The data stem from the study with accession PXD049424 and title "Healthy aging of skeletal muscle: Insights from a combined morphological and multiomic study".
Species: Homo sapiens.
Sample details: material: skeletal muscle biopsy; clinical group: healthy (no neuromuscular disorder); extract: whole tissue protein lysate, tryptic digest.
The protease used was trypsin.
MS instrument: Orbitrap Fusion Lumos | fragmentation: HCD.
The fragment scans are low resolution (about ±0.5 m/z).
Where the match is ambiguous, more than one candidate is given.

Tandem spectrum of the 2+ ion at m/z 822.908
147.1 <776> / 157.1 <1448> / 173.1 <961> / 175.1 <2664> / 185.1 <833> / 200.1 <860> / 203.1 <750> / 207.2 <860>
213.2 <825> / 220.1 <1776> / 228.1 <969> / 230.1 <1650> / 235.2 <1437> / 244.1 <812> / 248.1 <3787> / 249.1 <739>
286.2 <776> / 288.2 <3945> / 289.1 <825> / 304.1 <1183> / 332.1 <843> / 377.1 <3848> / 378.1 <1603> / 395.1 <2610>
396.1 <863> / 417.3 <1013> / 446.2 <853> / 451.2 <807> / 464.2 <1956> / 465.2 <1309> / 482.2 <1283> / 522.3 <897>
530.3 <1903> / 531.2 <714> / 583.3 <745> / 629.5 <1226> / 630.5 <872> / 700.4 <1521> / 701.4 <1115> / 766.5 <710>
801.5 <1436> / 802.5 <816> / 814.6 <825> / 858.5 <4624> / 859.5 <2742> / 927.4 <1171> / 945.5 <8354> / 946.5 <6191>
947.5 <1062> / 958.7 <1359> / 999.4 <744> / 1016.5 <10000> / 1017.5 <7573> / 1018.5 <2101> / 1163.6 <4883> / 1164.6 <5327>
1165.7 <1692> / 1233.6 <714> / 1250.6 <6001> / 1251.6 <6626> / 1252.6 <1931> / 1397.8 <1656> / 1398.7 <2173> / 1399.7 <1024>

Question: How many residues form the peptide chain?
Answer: The peptide has 15 residues.

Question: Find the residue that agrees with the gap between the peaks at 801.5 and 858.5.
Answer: The gap amounts to 57.0; the matching residue is glycine (G) at residue mass 57.0.

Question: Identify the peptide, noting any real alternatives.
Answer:
1. C[+57.0215]SFSFASGTAVLELR [99%]

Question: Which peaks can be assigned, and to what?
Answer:
mz,ion
1016.5,y10
945.5,y9
1017.5,y10 M+1
946.5,y9 M+1
1250.6,y12
1163.6,y11
858.5,y8
288.2,y2
377.1,b3-H2O
248.1,b2
859.5,y8 M+1
175.1,y1
395.1,b3
464.2,b4-H2O
530.3,y4
220.1,a2
1397.8,y13
230.1,b2-H2O
700.4,y6
157.1,y1-H2O
801.5,y7
482.2,b4
629.5,y5
927.4,b9-H2O
417.3,y3
396.1,b3 M+1
802.5,y7 M+1
531.2,y4 M+1
1233.6,y12-NH3

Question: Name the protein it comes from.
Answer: Titin (TTN, Q8WZ42), residues 9319 to 9333.